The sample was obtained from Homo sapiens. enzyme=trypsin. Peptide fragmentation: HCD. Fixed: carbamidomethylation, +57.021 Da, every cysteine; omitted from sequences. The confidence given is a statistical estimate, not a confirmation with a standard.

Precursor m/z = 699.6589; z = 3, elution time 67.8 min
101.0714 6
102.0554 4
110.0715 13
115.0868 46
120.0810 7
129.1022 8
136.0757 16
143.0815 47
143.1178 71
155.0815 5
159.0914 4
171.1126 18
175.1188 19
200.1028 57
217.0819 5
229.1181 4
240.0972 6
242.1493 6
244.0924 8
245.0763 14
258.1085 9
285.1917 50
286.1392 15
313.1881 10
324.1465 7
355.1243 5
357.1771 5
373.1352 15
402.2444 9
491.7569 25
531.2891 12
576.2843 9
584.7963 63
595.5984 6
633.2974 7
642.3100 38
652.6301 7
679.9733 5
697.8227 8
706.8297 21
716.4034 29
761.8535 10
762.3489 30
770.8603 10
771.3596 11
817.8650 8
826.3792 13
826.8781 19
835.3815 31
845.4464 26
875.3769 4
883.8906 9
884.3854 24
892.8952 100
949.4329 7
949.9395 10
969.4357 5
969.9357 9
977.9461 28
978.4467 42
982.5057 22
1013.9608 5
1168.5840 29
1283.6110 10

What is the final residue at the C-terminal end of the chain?
Arginine, R.

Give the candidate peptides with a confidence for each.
{"AAGIDEQEN[Deamidated]WHEGKENIR": "99%"}

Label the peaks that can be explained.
[(175.1188, "y1"), (402.2444, "y3"), (531.2891, "y4"), (716.4034, "y6"), (845.4464, "y7"), (982.5057, "y8"), (491.7569, "y8^2"), (1168.5840, "y9"), (584.7963, "y9^2"), (1283.6110, "y10"), (642.3100, "y10^2"), (706.8297, "y11^2"), (770.8603, "y12^2"), (835.3815, "y13^2"), (892.8952, "y14^2"), (949.4329, "y15^2"), (633.2974, "y15^3"), (977.9461, "y16^2"), (143.0815, "b2"), (200.1028, "b3"), (313.1881, "b4"), (576.2843, "y9-NH3^2"), (697.8227, "y11-H2O^2"), (761.8535, "y12-H2O^2"), (762.3489, "y12-NH3^2"), (826.3792, "y13-H2O^2"), (883.8906, "y14-H2O^2"), (884.3854, "y14-NH3^2"), (969.4357, "y16-NH3^2"), (115.0868, "a2"), (285.1917, "a4"), (143.1178, "GI-CO internal"), (171.1126, "GI internal"), (217.0819, "DE-CO internal"), (229.1181, "ID internal"), (240.0972, "EQ-H2O internal"), (242.1493, "AGI internal"), (244.0924, "EN internal"), (245.0763, "DE internal"), (258.1085, "EQ internal"), (286.1392, "GID internal"), (324.1465, "WH internal"), (355.1243, "DEQ-H2O internal"), (357.1771, "ENI internal"), (373.1352, "DEQ internal"), (101.0714, "Q immonium"), (102.0554, "E immonium"), (110.0715, "H immonium"), (159.0914, "W immonium"), (771.3596, "y12^2+i"), (826.8781, "y13-H2O^2+i"), (949.9395, "y15^2+i"), (969.9357, "y16-NH3^2+i"), (978.4467, "y16^2+i")]